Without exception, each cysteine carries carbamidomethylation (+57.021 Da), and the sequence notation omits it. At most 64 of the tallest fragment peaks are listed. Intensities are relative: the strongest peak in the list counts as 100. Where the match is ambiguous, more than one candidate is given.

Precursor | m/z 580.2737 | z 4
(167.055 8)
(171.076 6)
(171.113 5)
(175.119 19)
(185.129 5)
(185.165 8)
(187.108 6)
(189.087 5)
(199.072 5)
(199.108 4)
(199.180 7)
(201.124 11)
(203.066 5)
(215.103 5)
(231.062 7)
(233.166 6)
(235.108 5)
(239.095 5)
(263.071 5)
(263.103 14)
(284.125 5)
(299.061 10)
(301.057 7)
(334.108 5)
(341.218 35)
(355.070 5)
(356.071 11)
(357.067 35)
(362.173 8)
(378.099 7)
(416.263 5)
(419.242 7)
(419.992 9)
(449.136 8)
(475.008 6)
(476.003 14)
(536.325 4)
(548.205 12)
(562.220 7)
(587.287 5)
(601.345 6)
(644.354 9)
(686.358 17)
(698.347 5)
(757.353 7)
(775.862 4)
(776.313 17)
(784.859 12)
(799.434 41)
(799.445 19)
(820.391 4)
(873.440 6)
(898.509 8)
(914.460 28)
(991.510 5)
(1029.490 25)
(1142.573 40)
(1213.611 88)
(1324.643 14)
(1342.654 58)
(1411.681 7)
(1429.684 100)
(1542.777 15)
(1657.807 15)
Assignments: 175.119: y1; 419.242: y3; 799.434: y6; 914.460: y7; 1029.490: y8; 1142.573: y9; 1213.611: y10; 1342.654: y11; 1429.684: y12; 1542.777: y13; 1657.807: y14; 215.103: b2; 548.205: b5; 776.313: b7; 1324.643: y11-H2O; 1411.681: y12-H2O; 820.391: y14-H2O²⁺; 187.108: a2; 185.129: internal AL; 201.124: internal LS; 203.066: internal DS; 231.062: internal DD; 263.071: internal DM[Oxidation]; 334.108: internal M[Oxidation]DA; 378.099: internal DM[Oxidation]D; 449.136: internal DM[Oxidation]DA
Putative peptide: VDM[Oxidation]DALDLSEALDDSHRPFR, probability 98%
Modified residues: oxidation on M3; Molecular formula: C97H152N28O36S; Calculated mass: 2317.0645 Da; Share of listed intensity explained: 62%; Backbone bonds with an ion: 13 of 19; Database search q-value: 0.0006; Stretches of unproven order: V1-D2, M3-A5, S15-R17, P18-F19

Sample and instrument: Sampled organism(s): Enterobacter cloacae. The sample: strain: ATCC 23355; material: cell lysate; extract: streptavidin enrichment of click-labelled proteins. Proteins were subjected to digestion with trypsin. The data come from Q Exactive Plus. Peaks come from MaxQuant's processed lists, in which most multiply charged fragments are given as 1+.